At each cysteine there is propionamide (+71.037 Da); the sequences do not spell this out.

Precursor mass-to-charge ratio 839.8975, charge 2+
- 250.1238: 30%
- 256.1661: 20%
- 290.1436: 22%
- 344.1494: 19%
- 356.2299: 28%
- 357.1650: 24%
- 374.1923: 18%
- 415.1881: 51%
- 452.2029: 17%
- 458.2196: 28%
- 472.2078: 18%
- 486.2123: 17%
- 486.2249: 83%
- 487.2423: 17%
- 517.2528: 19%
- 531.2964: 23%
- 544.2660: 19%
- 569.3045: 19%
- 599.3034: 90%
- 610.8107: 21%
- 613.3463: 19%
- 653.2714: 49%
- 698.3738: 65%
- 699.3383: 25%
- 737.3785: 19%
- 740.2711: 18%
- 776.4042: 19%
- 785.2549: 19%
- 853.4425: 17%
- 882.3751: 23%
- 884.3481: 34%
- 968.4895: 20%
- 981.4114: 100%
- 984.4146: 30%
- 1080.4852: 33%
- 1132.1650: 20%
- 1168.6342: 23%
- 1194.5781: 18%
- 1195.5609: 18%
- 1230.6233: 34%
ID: DDIAALVVDNGSGMCK
Conf.: probable
Mods: only the fixed ones
Chemical formula: C68H115N19O26S2
Theoretical neutral mass: 1677.7702 Da
Matched intensity: 44%
Cleavages seen: 7 of 15
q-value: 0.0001
Species: Homo sapiens
Precursor neutral mass: 1677.780 Da
Termini: one end was not made by the enzyme
What each peak is:
mz,ion
256.1661,internal IAA
344.1494,b3
415.1881,b4
452.2029,y3
486.2249,b5
599.3034,b6
653.2714,y6
698.3738,b7
981.4114,y9
1080.4852,y10

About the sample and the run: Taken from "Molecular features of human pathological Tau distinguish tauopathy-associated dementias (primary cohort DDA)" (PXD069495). Species: Homo sapiens. Experimental condition: material: cerebral cortex; clinical group: Alzheimer disease; extract: sarkosyl-insoluble fraction. For digestion, trypsin was used. For these measurements the instrument was timsTOF Pro.